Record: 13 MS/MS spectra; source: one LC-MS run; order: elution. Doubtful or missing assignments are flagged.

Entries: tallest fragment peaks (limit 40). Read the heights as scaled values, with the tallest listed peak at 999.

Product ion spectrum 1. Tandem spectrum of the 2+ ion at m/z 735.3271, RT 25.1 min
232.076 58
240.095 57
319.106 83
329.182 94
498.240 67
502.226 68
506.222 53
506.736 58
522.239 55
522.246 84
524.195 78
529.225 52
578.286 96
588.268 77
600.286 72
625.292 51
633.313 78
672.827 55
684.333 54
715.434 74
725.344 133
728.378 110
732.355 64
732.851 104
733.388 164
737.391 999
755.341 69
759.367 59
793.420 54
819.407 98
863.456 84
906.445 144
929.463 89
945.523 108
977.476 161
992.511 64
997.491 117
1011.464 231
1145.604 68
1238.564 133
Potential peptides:
1. C[Carbamidomethyl]ASSSASSVNGWTR - probable
Formula: C58H92N20O23S
Monoisotopic mass: 1468.6365 Da
Matched intensity: 17%
Peak labels: 232.076 [b2], 319.106 [b3], 633.313 [y5], 819.407 [y7], 906.445 [y8], 977.476 [y9], 1238.564 [y12]

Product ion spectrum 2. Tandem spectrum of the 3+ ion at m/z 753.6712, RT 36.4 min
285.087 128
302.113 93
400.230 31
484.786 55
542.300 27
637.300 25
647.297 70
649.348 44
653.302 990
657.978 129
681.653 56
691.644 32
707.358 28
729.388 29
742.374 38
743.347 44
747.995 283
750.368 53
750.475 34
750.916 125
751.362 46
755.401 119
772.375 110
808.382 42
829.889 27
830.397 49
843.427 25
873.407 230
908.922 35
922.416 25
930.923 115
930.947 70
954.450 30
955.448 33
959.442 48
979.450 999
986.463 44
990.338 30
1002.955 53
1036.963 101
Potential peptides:
1. WDPDSDMDVDDDRKPIPSR - secure
Formula: C94H143N27O36S
Monoisotopic mass: 2257.9910 Da
Matched intensity: 71%
Peak labels: 302.113 [b2], 400.230 [internal DRK], 484.786 [y8++], 542.300 [y9++], 649.348 [y11++], 653.302 [y17+++], 691.644 [y18+++], 747.995 [prec-NH3+++], 772.375 [y13++], 829.889 [y14++], 830.397 [y14++ isotope], 873.407 [y15++], 922.416 [y16-NH3++], 930.923 [y16++], 979.450 [y17++], 1036.963 [y18++]

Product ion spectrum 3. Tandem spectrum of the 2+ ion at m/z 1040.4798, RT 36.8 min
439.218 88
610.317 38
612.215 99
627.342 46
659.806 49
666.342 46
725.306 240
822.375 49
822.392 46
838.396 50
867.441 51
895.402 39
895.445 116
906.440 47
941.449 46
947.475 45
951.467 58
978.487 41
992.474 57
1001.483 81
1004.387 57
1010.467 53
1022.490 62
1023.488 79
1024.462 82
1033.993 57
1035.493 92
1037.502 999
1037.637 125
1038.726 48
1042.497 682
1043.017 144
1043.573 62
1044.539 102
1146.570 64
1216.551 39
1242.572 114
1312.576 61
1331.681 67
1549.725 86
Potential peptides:
1. AENC[Carbamidomethyl]HILTC[Carbamidomethyl]NVSLEYEK - probable
Formula: C87H138N24O31S2
Monoisotopic mass: 2078.9401 Da
Matched intensity: 16%
Peak labels: 439.218 [y3], 612.215 [b5], 725.306 [b6], 838.396 [b7], 867.441 [y7], 1242.572 [y10], 1312.576 [b11]

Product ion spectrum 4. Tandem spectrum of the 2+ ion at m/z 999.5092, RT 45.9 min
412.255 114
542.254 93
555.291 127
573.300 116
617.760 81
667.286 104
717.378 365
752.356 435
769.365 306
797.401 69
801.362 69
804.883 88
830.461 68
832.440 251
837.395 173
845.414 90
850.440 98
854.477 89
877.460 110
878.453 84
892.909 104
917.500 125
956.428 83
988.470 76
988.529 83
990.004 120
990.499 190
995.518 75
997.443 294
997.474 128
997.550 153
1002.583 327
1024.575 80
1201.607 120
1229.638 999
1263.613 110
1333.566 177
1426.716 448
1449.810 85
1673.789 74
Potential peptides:
1. QNGELNLPGSASLPSSGIEK - probable
Formula: C84H140N24O32
Monoisotopic mass: 1997.0065 Da
Matched intensity: 36%
Peak labels: 542.254 [b5], 717.378 [y7], 752.356 [b7-NH3], 830.461 [y8], 878.453 [y18++], 917.500 [y9], 988.529 [y10], 990.499 [prec-H2O++], 1229.638 [y13]

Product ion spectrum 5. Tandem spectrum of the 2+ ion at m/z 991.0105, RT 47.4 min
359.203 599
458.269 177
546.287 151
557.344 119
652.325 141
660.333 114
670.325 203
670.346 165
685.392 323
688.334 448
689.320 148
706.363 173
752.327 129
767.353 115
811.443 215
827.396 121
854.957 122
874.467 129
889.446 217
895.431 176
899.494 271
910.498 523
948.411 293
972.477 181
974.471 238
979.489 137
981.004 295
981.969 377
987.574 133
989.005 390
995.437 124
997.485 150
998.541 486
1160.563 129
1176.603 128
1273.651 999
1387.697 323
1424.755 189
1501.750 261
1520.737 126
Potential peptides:
1. DGTSPVLNQAPLVNFSGHK - uncertain
Peak labels: 652.325 [b7-H2O], 670.346 [b7], 767.353 [b8-NH3], 895.431 [b9-NH3], 998.541 [y9], 1176.603 [b12-NH3], 1424.755 [y13]

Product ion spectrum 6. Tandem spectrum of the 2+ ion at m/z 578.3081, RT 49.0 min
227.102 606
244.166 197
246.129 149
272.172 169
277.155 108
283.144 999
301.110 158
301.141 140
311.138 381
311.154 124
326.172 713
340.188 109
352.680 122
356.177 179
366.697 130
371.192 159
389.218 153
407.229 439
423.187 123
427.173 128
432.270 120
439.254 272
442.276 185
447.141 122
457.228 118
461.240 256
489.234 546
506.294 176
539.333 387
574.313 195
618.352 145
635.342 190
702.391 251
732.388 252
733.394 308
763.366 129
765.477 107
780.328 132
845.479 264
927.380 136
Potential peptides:
1. FYLPEVYPK - secure
Formula: C59H82N10O14
Monoisotopic mass: 1154.6012 Da
Matched intensity: 50%
Peak labels: 244.166 [y2], 283.144 [a2], 311.138 [b2], 326.172 [internal PEV], 340.188 [internal LPE], 366.697 [y6++], 389.218 [y3-H2O], 407.229 [y3], 439.254 [internal LPEV], 489.234 [internal PEVY], 506.294 [y4], 635.342 [y5], 732.388 [y6], 845.479 [y7]

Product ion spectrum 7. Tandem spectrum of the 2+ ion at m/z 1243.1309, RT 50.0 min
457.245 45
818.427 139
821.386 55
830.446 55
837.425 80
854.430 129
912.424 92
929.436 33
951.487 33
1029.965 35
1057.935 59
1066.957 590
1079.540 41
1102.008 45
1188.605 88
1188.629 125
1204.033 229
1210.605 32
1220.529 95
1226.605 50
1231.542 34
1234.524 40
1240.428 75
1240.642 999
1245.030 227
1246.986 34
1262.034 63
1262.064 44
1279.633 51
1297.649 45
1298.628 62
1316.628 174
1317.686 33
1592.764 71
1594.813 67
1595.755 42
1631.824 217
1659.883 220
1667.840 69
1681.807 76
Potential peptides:
1. EGLQANQLPQFAPSSVPASSTVEK - probable
Formula: C108H173N29O38
Monoisotopic mass: 2484.2496 Da
Matched intensity: 20%
Peak labels: 818.427 [y8], 837.425 [b8-NH3], 854.430 [b8], 951.487 [b9], 1079.540 [b10], 1188.605 [y12], 1226.605 [b11], 1279.633 [b12-H2O], 1297.649 [b12], 1631.824 [y16], 1667.840 [b16]

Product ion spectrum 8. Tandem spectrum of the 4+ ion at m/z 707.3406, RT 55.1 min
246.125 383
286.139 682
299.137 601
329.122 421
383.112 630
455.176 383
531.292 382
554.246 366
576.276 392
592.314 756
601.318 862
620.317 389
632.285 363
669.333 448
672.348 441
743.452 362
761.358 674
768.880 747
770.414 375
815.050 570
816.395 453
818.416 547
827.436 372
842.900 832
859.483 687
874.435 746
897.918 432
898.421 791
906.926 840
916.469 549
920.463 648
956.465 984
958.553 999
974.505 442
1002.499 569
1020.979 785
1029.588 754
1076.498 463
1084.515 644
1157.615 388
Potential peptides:
1. ADVVC[Carbamidomethyl]LQEVQSDHFHEIFAPELDK - probable
Formula: C125H188N32O41S
Monoisotopic mass: 2825.3330 Da
Matched intensity: 32%
Peak labels: 286.139 [b3], 601.318 [y5], 632.285 [b16+++], 672.348 [y6], 842.900 [y14++], 897.918 [y15-H2O++], 898.421 [y15-NH3++], 906.926 [y15++], 956.465 [y16++], 1020.979 [y17++], 1076.498 [y18-NH3++]

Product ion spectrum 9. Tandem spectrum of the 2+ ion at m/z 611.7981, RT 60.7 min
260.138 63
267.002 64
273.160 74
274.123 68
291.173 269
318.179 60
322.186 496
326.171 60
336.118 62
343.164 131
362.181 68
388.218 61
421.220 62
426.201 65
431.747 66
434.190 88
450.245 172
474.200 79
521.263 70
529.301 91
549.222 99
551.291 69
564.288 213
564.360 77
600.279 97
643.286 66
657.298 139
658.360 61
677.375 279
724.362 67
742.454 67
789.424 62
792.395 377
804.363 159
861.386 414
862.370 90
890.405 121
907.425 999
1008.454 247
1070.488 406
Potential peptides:
1. TLFGFGYDFR - secure
Formula: C60H79N13O15
Monoisotopic mass: 1221.5819 Da
Matched intensity: 27%
Peak labels: 318.179 [internal LFG], 322.186 [y2], 336.118 [internal GYD], 600.279 [y4], 657.298 [y5], 804.363 [y6], 861.386 [y7], 1008.454 [y8]

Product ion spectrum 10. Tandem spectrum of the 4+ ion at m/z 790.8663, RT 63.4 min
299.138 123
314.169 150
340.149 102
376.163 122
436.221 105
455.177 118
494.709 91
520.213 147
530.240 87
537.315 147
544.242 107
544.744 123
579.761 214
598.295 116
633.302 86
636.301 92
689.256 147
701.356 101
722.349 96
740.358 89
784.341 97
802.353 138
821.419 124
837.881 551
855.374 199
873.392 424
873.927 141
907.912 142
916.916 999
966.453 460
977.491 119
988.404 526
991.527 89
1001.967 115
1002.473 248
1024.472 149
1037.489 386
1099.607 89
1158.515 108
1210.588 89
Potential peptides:
1. EVEDSELADVAAVSAGNNHEVGSMIAEAMSK - probable
Formula: C129H210N36O52S2
Monoisotopic mass: 3159.4336 Da
Matched intensity: 70%
Peak labels: 314.169 [internal ELA], 340.149 [b3-H2O], 436.221 [y4], 455.177 [b4-H2O], 636.301 [y6], 689.256 [b6], 784.341 [b7-H2O], 802.353 [b7], 837.881 [y16++], 855.374 [b8-H2O], 873.392 [b8], 907.912 [y18-H2O++], 916.916 [y18++], 966.453 [y19++], 988.404 [b9], 1001.967 [y20++], 1002.473 [y20++ isotope], 1024.472 [y10], 1037.489 [y21++], 1158.515 [b11]

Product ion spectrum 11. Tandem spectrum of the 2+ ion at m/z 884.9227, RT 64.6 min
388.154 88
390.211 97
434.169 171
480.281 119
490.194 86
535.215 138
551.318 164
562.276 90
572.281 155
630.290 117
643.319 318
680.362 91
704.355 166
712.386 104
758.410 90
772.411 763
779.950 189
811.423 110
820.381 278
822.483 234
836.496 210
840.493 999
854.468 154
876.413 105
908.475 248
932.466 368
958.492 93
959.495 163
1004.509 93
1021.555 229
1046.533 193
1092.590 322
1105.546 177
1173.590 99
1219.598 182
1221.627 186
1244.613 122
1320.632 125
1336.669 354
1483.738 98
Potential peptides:
1. NGNFDEALDLEAFVSK - secure
Formula: C78H117N19O28
Monoisotopic mass: 1767.8315 Da
Matched intensity: 26%
Peak labels: 434.169 [internal GNFD], 480.281 [y4], 551.318 [y5], 680.362 [y6], 876.413 [prec-NH3++], 908.475 [y8], 1021.555 [y9], 1092.590 [y10], 1221.627 [y11], 1336.669 [y12], 1483.738 [y13]

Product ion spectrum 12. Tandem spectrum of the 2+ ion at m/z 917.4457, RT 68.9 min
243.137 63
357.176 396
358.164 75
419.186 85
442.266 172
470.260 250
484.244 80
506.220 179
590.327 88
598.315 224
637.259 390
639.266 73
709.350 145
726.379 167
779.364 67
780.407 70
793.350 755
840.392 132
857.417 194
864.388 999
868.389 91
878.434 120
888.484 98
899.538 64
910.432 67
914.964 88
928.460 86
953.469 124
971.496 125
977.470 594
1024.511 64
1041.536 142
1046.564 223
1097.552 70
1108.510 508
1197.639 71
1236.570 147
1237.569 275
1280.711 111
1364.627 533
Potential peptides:
1. LENIQQMIAGVMSEDR - secure
Formula: C75H128N22O27S2
Monoisotopic mass: 1832.8761 Da
Matched intensity: 76%
Peak labels: 357.176 [b3], 419.186 [y3], 442.266 [a4], 470.260 [b4], 506.220 [y4], 598.315 [b5], 637.259 [y5], 709.350 [b6-NH3], 726.379 [b6], 793.350 [y7], 840.392 [b7-NH3], 857.417 [b7], 864.388 [y8], 953.469 [b8-NH3], 977.470 [y9], 1024.511 [b9-NH3], 1041.536 [b9], 1108.510 [y10], 1236.570 [y11], 1364.627 [y12]

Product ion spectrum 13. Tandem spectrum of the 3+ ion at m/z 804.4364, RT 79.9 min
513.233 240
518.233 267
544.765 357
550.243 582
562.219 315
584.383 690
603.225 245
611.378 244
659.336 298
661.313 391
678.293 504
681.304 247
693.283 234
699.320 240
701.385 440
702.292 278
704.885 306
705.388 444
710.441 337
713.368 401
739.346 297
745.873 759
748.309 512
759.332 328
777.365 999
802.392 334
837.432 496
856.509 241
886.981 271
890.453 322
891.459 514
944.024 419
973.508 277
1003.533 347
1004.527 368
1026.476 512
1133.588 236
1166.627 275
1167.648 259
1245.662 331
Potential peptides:
1. VLVDALVENNVLELLVQNM[Oxidation]NR - probable
Formula: C104H179N29O34S
Monoisotopic mass: 2410.2890 Da
Matched intensity: 29%
Peak labels: 550.243 [y4], 611.378 [b6], 678.293 [y5], 710.441 [b7], 713.368 [y6-CH4SO], 777.365 [y6], 890.453 [y7], 1003.533 [y8], 1166.627 [b11], 1245.662 [y10]

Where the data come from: The sample was obtained from Arabidopsis thaliana. Proteins were proteolysed with trypsin. Tandem mass spectra were obtained on maXis.